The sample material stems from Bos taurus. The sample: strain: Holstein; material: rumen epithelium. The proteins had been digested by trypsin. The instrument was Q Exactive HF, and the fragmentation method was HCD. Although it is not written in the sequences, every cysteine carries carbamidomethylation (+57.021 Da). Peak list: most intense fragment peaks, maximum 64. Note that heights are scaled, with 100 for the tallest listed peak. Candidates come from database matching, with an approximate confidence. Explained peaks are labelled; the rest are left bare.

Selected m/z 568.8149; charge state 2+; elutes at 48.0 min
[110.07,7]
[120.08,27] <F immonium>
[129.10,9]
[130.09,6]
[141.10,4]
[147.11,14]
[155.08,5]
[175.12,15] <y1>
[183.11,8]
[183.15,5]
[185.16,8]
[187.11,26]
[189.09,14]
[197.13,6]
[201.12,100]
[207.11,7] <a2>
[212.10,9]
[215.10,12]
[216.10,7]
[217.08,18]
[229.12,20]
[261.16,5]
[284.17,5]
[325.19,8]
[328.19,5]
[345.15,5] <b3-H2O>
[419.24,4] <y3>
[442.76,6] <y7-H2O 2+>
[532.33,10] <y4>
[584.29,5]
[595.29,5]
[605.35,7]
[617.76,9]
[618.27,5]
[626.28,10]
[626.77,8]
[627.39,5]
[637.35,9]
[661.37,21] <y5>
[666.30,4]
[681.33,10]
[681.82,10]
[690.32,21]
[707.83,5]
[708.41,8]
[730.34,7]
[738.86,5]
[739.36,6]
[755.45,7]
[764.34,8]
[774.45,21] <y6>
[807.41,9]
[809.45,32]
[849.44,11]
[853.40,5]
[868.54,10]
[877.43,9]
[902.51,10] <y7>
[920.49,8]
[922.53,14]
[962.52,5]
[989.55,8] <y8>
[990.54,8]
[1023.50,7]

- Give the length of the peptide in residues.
  Peptide length = 9 residues.

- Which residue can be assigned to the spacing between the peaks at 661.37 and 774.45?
  With a residue mass of 113.08, leucine or isoleucine (L/I) matches the gap of 113.08.

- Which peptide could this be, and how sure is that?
  #1 FSQIELMLR (90%)

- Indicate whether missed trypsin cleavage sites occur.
  Missed sites: 0.